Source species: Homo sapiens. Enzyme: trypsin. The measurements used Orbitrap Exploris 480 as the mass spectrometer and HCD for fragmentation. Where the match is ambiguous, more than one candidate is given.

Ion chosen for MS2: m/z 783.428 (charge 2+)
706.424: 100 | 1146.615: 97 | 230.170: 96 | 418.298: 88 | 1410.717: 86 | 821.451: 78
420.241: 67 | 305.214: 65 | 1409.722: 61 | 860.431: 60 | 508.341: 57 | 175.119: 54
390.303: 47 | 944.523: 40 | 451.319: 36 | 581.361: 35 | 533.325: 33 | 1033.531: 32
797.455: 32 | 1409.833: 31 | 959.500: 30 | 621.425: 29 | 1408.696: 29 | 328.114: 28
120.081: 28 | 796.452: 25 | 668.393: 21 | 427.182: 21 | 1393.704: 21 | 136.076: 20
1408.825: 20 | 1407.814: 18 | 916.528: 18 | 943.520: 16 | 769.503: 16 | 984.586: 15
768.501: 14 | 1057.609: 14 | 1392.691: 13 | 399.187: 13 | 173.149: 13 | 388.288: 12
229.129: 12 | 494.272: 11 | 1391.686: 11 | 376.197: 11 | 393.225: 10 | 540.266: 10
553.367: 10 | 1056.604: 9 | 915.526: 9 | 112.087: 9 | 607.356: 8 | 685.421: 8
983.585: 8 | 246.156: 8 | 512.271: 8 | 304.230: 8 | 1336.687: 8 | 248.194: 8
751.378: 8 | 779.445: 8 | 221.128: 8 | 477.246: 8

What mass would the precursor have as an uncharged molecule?
1564.841 Da, which is the difference m/z − 1.00728 multiplied by 2.

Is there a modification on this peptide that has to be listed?
Yes. Mods: a TMTpro tag on the N-terminus.

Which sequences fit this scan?
  [TMTpro]-DLPDDVITFAR, 0.99

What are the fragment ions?
175.119	y1+
246.156	y2+
393.225	y3+
494.272	y4+
607.356	y5+
706.424	y6+
821.451	y7+
1033.531	y9+
1146.615	y10+
420.241	b1+
533.325	b2+
860.431	b5+
959.500	b6+
229.129	y2-NH3+
376.197	y3-NH3+
477.246	y4-NH3+
328.114	int. PDD
427.182	int. PDDV
540.266	int. PDDVI
112.087	immonium R-NH3
120.081	immonium F
305.214	whole tag
Probably co-isolated: [TMTpro]-LYSQFLGK[TMTpro] [z=2] - y1+ 451.319, y2+ 508.341, b2+ 581.361, y3+ 621.425, b3+ 668.393, b4+ 796.452, b5+ 943.520, y6+ 983.585, b6+ 1056.604